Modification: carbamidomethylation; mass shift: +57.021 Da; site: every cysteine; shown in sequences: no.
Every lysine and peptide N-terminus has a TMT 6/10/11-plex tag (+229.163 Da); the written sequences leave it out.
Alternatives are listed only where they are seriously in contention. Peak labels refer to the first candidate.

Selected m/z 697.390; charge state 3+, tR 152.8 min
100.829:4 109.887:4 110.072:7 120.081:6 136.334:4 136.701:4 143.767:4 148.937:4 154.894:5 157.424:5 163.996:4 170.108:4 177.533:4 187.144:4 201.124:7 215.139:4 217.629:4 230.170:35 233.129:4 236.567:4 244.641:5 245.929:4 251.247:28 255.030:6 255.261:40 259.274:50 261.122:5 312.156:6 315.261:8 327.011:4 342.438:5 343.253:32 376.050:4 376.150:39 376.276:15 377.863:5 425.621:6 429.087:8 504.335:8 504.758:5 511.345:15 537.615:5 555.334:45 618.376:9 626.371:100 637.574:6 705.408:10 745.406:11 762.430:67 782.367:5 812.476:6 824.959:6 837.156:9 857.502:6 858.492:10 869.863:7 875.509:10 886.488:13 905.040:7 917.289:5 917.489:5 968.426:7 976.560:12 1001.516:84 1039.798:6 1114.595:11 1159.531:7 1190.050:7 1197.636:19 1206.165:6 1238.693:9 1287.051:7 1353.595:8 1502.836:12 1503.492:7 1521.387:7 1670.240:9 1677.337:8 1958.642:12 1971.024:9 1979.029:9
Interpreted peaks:
376.276	y1
504.335	y2
618.376	y3
705.408	y4
762.430	y5
875.509	y6
976.560	y7
343.253	b1
555.334	b3
626.371	b4
886.488	b6
1001.516	b7
1114.595	b8
745.406	y5-NH3
857.502	y6-H2O
858.492	y6-NH3
1197.636	b9-H2O
315.261	a1
187.144	int(IT-CO)
215.139	int(IT)
233.129	int(PY-CO)
261.122	int(PY)
376.150	int(PYD)
230.170	tag ion
Shortlist:
1) LPDAPYDITIGSNQK, 99%
Modified residues: only the fixed ones; Calculated monoisotopic mass: 2089.1461 Da; Bonds covered: 12 of 14; Residues whose order the peaks leave open: P2-D3, P5-Y6

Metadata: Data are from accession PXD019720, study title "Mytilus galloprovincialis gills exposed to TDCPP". The biological material was derived from Mytilus galloprovincialis. The sample: run type: fraction series; material: gills; mixed conditions: control, solvent control (acetone) and TDCPP 10 µg/L at 7 and 28 days; extract: high pH reversed-phase peptide fraction; fraction: fraction 5. Proteins were subjected to digestion with trypsin. Instrument used: LTQ Orbitrap Elite.